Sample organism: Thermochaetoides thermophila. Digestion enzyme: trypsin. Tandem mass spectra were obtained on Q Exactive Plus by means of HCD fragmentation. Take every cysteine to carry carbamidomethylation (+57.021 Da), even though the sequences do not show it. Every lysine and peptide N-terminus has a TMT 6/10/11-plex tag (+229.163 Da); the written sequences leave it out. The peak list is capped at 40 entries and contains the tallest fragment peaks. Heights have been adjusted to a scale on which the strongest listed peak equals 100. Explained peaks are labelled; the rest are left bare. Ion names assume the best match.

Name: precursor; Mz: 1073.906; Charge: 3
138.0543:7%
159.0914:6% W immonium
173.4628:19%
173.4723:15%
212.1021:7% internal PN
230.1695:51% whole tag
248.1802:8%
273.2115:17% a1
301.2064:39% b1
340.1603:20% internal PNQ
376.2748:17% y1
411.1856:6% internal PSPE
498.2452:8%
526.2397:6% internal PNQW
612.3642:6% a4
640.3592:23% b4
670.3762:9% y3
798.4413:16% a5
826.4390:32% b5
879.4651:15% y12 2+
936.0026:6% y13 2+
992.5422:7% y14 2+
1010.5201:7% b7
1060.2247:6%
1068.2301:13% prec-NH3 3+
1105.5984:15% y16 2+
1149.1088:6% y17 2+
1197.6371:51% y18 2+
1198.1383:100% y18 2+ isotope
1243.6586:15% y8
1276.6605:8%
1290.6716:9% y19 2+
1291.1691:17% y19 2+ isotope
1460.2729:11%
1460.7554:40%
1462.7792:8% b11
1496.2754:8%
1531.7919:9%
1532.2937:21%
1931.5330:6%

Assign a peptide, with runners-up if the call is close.
#1 APNQWPSPELLPNFRPVFTEYMK (0.99)

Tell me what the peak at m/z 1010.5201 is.
m/z 1010.5201 is labelled b7, which refers to the first 7 residues (APNQWPS), charge 1+.